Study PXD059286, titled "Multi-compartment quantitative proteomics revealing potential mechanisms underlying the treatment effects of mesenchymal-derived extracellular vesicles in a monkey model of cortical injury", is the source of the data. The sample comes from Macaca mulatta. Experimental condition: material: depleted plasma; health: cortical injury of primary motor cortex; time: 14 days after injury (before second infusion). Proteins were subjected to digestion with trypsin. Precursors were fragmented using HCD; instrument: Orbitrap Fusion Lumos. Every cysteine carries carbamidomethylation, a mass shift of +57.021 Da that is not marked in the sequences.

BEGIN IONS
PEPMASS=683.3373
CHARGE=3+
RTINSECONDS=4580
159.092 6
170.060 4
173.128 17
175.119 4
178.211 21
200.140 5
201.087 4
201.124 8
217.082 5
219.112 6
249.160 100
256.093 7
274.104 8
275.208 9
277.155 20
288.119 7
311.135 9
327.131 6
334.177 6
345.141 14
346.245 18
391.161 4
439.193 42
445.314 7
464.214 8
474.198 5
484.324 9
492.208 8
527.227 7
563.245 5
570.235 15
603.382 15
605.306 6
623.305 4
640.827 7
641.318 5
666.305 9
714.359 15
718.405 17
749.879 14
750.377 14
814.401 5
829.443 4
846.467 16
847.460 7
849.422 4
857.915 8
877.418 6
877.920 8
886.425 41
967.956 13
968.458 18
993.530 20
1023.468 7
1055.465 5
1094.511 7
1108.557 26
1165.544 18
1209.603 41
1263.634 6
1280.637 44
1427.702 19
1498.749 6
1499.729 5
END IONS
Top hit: LYGSEAFATDFQDSAVAKK - near certain, 99%
Modified residues: none
Chemical formula: C92H138N22O31
Theoretical neutral mass: 2046.9898 Da
Bond coverage: 16 of 18
Assigned peaks:
275.21  y2
346.25  y3
445.31  y4
603.38  y6
718.41  y7
846.47  y8
993.53  y9
1108.56  y10
1209.60  y11
605.31  y11^2+
1280.64  y12
640.83  y12^2+
1427.70  y13
714.36  y13^2+
1498.75  y14
749.88  y14^2+
814.40  y15^2+
857.92  y16^2+
886.43  y17^2+
967.96  y18^2+
277.16  b2
334.18  b3
1055.47  b10
829.44  y8-NH3
1263.63  y12-NH3
877.42  y17-H2O^2+
877.92  y17-NH3^2+
249.16  a2
200.14  internal AK
201.09  internal EA
217.08  internal SE
219.11  internal AF
256.09  internal GSE-H2O
274.10  internal GSE
288.12  internal SEA
345.14  internal GSEA
391.16  internal DFQ
492.21  internal TDFQ
750.38  y14^2+ isotope
968.46  y18^2+ isotope